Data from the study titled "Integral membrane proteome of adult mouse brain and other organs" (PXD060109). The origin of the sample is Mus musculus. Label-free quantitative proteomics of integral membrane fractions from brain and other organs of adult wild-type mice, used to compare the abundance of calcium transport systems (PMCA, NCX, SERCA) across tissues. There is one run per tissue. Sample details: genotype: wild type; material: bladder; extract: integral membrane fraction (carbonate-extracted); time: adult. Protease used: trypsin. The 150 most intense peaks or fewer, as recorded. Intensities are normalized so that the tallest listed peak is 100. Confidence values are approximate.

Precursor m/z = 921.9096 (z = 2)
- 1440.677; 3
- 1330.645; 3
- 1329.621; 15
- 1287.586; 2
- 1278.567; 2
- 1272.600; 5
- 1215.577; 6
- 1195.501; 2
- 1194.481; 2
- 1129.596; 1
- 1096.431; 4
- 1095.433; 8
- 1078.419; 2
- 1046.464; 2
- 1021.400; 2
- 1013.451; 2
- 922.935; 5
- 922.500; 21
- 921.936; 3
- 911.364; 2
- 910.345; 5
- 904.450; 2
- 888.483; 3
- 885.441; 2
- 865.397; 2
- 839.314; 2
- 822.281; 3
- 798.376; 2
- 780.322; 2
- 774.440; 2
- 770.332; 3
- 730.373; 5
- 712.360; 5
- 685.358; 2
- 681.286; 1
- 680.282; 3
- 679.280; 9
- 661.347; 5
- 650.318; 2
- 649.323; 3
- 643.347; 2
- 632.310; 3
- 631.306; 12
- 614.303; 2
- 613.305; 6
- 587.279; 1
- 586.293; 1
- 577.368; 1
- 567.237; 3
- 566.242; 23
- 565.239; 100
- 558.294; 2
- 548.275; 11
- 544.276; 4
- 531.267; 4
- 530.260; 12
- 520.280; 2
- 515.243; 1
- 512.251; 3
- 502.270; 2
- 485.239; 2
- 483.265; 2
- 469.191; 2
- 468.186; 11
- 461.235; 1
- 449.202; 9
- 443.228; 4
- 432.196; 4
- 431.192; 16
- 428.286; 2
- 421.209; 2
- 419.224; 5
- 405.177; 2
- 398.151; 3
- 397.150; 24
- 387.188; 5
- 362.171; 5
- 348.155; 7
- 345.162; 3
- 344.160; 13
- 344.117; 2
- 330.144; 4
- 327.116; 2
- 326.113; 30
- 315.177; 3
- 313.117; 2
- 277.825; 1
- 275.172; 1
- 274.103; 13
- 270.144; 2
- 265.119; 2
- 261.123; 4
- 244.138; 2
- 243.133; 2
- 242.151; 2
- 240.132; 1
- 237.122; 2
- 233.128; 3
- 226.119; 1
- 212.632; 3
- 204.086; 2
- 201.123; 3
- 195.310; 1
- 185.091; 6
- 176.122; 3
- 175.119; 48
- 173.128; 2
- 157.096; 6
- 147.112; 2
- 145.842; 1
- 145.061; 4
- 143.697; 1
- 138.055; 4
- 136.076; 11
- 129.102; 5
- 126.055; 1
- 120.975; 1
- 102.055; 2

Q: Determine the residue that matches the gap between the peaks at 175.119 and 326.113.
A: Spacing 150.994 -> cysteine (C) with trioxidation, residue mass 150.994.

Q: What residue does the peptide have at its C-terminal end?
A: Arginine (R).

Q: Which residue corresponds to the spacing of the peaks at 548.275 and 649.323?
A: A residue mass of 101.048, that of threonine (T), matches the observed gap of 101.048.

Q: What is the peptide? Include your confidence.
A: SPYTVTVGQAC(cam)NPAAC(triox)R, probability 90%

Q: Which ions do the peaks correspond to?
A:
- 136.076: immonium Y
- 157.096: a2
- 173.128: int TV-28
- 175.119: y1
- 176.122: y1 M+1
- 185.091: b2
- 201.123: int TV
- 233.128: int PY-28
- 237.122: int YT-28
- 240.132: int PAA
- 261.123: int PY
- 265.119: int YT
- 326.113: y2
- 327.116: y2 M+1
- 330.144: b3-18
- 344.160: int PYT-18
- 345.162: int PYT-18 M+1
- 348.155: b3
- 362.171: int PYT
- 397.150: y3
- 398.151: y3 M+1
- 421.209: a4
- 431.192: b4-18
- 432.196: b4-18 M+1
- 449.202: b4
- 461.235: int PYTV
- 468.186: y4
- 469.191: y4 M+1
- 520.280: a5
- 530.260: b5-18
- 531.267: b5-18 M+1
- 548.275: b5
- 565.239: y5
- 566.242: y5 M+1
- 631.306: b6-18
- 632.310: b6-18 M+1
- 649.323: b6
- 679.280: y6
- 680.282: y6 M+1
- 681.286: y6 M+2
- 730.373: b7-18
- 822.281: y7-17
- 839.314: y7
- 910.345: y8
- 1078.419: y10-17
- 1095.433: y10
- 1096.431: y10 M+1
- 1194.481: y11
- 1278.567: b12